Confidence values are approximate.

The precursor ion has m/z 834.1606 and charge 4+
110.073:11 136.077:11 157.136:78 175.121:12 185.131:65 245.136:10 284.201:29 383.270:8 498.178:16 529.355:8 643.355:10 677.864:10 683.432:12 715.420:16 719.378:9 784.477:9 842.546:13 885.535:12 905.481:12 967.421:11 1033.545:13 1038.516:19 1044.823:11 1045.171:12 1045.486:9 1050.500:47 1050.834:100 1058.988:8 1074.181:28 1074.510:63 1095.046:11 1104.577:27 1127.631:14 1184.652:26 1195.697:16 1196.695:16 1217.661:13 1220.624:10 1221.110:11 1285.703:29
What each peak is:
- 175.121: y1
- 719.378: y6
- 905.481: y8
- 1033.545: y9
- 1104.577: y10
- 1217.661: y11
- 677.864: y12^2+
- 1038.516: y19^2+
- 1220.624: y22^2+
- 1050.500: y29^3+
- 1074.181: y30^3+
- 185.131: b2
- 1058.988: b20^2+
- 157.136: a2
- 110.073: imm. H
- 136.077: imm. Y
- 1050.834: y29^3+ M+1
- 1074.510: y30^3+ M+1
ID: IAGGDYSMVNHIYGSDELGHLAQSVNELSTR
P(correct): 90%
Mods: none; Elemental formula: C142H221N41O50S; Precursor error: +12.0 ppm; Intensity explained: 63%; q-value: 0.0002; Measured neutral mass: 3332.613 Da; Order not shown by the fragments: G3-V9, N10-I12, Y13-G19, S24-V25, N26-T30
Probable second peptide in the scan: VAIVTGGGQGIGEGIALR (2+), giving b3 284.201, b4 383.270, y5 529.355, y7 715.420, y12 1127.631, y13 1184.652, y14 1285.703

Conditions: Sample details: material: bacterial cells; medium: meat simulation medium; time: exponential growth phase. Proteolysis: trypsin. The fragmentation method was HCD, and the measurements were made on Q Exactive HF-X.